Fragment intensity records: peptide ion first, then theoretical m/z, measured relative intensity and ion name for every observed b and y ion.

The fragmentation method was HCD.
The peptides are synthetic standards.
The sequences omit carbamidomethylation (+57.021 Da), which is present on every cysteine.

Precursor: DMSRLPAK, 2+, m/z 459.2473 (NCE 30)
147.113	822	y1
218.150	85	y2
245.608	27	b4^2+
247.075	146	b2
292.698	2	y5^2+
302.150	110	b5^2+
315.203	346	y3
334.107	16	b3
336.214	87	y6^2+
350.676	134	b6^2+
386.195	24	b7^2+
401.734	999	y7^2+
428.287	78	y4
490.208	316	b4
584.388	64	y5
603.292	570	b5
671.420	658	y6
700.345	29	b6
771.382	905	b7
802.460	21	y7

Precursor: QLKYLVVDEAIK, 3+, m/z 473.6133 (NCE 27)
147.113	111	y1
242.150	25	b2
260.197	102	y2
323.700	31	b5^2+
331.234	96	y3
337.690	112	y6^2+
370.245	20	b3
373.234	29	b6^2+
387.224	24	y7^2+
480.282	5	b8^2+
533.308	58	b4
575.304	734	y5
589.345	39	y10^2+
645.887	11	y11^2+
646.392	253	b5
674.372	999	y6
745.461	135	b6
773.440	200	y7
886.524	24	y8
1049.588	19	y9

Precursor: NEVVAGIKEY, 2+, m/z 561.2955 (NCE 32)
182.081	98	y1
244.093	999	b2
343.161	698	b3
439.219	462	y3
442.230	63	b4
513.267	16	b5
552.303	45	y4
609.324	206	y5
680.361	357	y6
683.372	9	b7
779.430	375	y7
878.498	204	y8
940.510	28	b9
1007.541	8	y9

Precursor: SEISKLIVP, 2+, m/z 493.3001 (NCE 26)
116.071	999	y1
215.139	109	y2
217.082	235	b2
330.166	45	b3
545.293	35	b5
656.434	74	y6
658.377	129	b6
769.518	95	y7
771.461	389	b7
870.529	683	b8

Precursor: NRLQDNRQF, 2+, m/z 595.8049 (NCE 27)
271.151	58	b2
294.145	36	y2
449.236	193	b7^2+
512.294	47	b4
513.265	115	b8^2+
564.289	991	y4
627.321	999	b5
679.316	55	y5
807.374	53	y6
920.458	116	y7

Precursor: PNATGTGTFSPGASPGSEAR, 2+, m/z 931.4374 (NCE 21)
175.119	54	y1
212.103	106	b2
246.156	78	y2
283.140	162	b3
375.199	21	y3
384.188	149	b4
441.209	43	b5
462.231	14	y4
519.252	17	y5
542.257	101	b6
599.278	39	b7
616.305	452	y6
700.326	89	b8
703.337	247	y7
774.374	28	y8
790.371	42	y17^2+
825.890	108	y18^2+
831.396	47	y9
847.394	156	b9
882.911	40	y19^2+
928.448	999	y10
934.427	390	b10
1015.480	464	y11
1088.501	17	b12
1159.538	111	b13
1162.549	187	y12
1246.570	179	b14
1263.596	102	y13
1320.618	241	y14
1421.666	70	y15
1478.687	154	y16
1579.735	83	y17
1616.719	42	b18
1650.772	42	y18
1687.756	19	b19

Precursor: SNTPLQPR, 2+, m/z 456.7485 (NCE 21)
175.119	11	y1
202.082	411	b2
257.161	4	y4^2+
272.172	205	y2
303.130	352	b3
305.687	210	y5^2+
356.211	219	y6^2+
400.230	72	y3
413.233	6	y7^2+
513.314	55	y4
610.367	999	y5
641.325	26	b6
711.415	262	y6

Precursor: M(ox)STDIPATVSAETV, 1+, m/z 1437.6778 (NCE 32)
235.075	290	b2
336.122	105	b3
451.149	999	b4
564.233	360	b5
874.452	387	y9
932.439	70	b9